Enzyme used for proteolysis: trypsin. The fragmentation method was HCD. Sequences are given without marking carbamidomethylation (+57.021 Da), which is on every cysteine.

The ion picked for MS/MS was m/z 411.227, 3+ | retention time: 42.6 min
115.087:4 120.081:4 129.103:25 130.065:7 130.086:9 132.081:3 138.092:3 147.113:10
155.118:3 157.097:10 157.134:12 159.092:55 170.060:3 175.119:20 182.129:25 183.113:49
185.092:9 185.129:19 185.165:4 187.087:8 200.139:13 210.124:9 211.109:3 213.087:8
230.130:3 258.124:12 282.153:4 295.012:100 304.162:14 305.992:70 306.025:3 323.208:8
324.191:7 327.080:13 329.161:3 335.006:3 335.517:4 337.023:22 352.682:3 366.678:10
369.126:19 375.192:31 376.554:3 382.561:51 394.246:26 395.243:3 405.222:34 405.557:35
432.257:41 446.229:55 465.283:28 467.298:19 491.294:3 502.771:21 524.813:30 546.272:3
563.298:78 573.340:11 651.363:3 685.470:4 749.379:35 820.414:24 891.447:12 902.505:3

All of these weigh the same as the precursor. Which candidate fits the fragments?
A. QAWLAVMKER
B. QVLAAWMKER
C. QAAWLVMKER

B
A count of matched b and y ions gives 5 for A, 11 for B and 5 for C.

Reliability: 0.99
Fragment matches: 157.134 is internal LA-CO | 159.092 is immonium W | 175.119 is y1 | 185.129 is internal LA | 200.139 is a2 | 210.124 is b2-H2O | 211.109 is b2-NH3 | 230.130 is internal AW-CO | 258.124 is internal AW | 282.153 is y4^2+ | 304.162 is y2 | 323.208 is b3-H2O | 324.191 is b3-NH3 | 329.161 is internal AAW | 335.517 is y8^3+ | 366.678 is y5-NH3^2+ | 375.192 is y5^2+ | 394.246 is b4-H2O | 405.222 is prec-H2O^3+ | 405.557 is prec-H2O^3+ isotope | 432.257 is y3 | 446.229 is y7^2+ | 465.283 is b5-H2O | 502.771 is y8^2+ | 546.272 is y4-NH3 | 563.298 is y4 | 651.363 is b6-H2O | 749.379 is y5 | 820.414 is y6 | 891.447 is y7